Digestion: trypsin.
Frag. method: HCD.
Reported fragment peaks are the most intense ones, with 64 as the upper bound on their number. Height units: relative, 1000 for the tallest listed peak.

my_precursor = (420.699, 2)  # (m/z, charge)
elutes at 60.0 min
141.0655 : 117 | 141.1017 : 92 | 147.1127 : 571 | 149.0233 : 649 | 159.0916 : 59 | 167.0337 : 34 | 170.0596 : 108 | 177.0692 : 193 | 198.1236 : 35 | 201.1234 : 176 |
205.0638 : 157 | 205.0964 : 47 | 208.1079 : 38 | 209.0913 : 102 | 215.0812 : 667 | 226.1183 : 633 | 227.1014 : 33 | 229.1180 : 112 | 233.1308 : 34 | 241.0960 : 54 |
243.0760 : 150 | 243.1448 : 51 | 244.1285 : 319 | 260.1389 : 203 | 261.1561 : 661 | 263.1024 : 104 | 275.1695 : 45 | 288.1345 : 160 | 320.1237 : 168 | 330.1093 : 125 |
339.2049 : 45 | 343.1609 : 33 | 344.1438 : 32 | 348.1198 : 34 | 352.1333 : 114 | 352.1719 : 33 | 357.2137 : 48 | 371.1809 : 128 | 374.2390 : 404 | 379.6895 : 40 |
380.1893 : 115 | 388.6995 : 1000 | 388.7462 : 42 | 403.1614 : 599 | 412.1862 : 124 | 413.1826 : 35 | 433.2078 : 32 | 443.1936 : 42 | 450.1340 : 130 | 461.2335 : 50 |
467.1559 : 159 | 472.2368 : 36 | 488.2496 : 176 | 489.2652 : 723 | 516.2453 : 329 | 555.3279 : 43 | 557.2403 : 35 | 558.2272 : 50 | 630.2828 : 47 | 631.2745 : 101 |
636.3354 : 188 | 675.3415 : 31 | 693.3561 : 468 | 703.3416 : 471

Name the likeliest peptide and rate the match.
{"M(+15.99)GFDLNK": "99%"}

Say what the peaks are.
y1	147.11
y2	261.16
y3	374.24
y4	489.27
y5	636.34
y6	693.36
b2	205.06
b3	352.13
b4	467.16
y2-H2O	243.14
y2-NH3	244.13
y3-NH3	357.21
y4-NH3	472.24
y6-H2O	675.34
b2-CH4SO	141.07
b3-CH4SO	288.13
b4-CH4SO	403.16
b5-CH4SO	516.25
a2	177.07
precursor-CH4SO++	388.70
precursor-NH3++	412.19
int. GFD	320.12
int. DLN	343.16
int. GFDL	433.21

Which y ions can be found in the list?
y1, y2, y3, y4, y5 and y6.